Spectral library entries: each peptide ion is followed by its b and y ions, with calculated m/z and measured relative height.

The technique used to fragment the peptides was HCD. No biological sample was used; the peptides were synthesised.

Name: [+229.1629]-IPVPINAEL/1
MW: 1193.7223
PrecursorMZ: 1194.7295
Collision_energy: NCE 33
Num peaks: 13
261.145 2 y2
343.254 100 b1
440.307 25 b2
446.225 4 y4
539.375 86 b3
636.428 3 b4
656.361 45 y6
749.512 10 b5
755.430 2 y7
852.483 15 y8
863.555 7 b6
934.592 4 b7
1063.635 5 b8

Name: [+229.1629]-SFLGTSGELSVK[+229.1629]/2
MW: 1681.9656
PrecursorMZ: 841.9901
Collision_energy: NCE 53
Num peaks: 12
317.202 100 b1
376.276 24 y1
464.271 43 b2
475.344 5 y2
562.376 5 y3
577.355 14 b3
634.376 11 b4
675.460 2 y4
735.424 4 b5
822.456 2 b6
879.477 3 b7
1008.520 2 b8

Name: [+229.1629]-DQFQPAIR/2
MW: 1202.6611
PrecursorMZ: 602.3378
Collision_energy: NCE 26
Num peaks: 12
175.119 100 y1
288.203 5 y2
345.197 56 b1
456.293 25 y4
473.256 16 b2
584.352 23 y5
620.324 23 b3
731.420 15 y6
748.383 86 b4
859.478 54 y7
916.473 46 b6
1029.557 65 b7

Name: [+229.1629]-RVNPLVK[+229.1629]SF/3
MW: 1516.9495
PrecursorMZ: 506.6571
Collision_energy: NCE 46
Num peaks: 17
166.086 26 y1
193.639 31 b1^2
253.118 7 y2
300.195 40 b3^2
348.721 100 b4^2
386.271 67 b1
405.263 60 b5^2
454.798 12 b6^2
485.340 24 b2
599.383 48 b3
610.376 71 y3
696.435 14 b4
709.445 55 y4
809.519 40 b5
822.529 12 y5
908.588 24 b6
919.581 12 y6

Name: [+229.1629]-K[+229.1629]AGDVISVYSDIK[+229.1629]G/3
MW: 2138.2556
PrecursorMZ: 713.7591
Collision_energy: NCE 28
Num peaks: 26
294.218 2 b1^2
329.736 2 b2^2
358.247 2 b3^2
415.760 100 b4^2
433.297 29 y2
456.255 5 y6^2
465.295 44 b5^2
521.837 73 b6^2
546.381 32 y3
565.353 72 b7^2
587.428 2 b1
614.887 62 b8^2
661.408 19 y4
696.419 37 b9^2
739.935 11 b10^2
748.440 38 y5
797.448 23 b11^2
830.514 2 b4
853.990 4 b12^2
911.504 29 y6
929.582 3 b5
1010.572 6 y7
1042.666 4 b6
1097.604 14 y8
1210.688 3 y9
1309.756 4 y10

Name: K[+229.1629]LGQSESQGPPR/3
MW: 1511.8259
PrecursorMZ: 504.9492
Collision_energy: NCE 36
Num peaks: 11
175.119 53 y1
272.172 16 y2
369.224 32 y3
426.246 100 y4
471.349 95 b2
528.371 53 b3
554.305 42 y5
641.337 100 y6
656.429 26 b4
770.379 37 y7
857.411 63 y8

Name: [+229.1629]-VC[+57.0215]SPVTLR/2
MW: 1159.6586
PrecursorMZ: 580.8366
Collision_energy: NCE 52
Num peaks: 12
175.119 100 y1
288.203 14 y2
329.239 43 b1
389.251 6 y3
488.319 2 y4
489.269 62 b2
576.301 81 b3
585.372 11 y5
672.404 3 y6
673.354 3 b4
772.422 8 b5
832.435 5 y7

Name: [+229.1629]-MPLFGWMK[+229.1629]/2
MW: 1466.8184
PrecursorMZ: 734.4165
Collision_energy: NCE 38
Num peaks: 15
361.211 100 b1
376.276 32 y1
458.263 8 b2
507.316 31 y2
554.315 7 y7^2
571.348 15 b3
693.396 13 y3
718.416 11 b4
750.417 36 y4
775.437 9 b5
897.485 29 y5
961.517 7 b6
1010.569 7 y6
1092.557 5 b7
1107.622 74 y7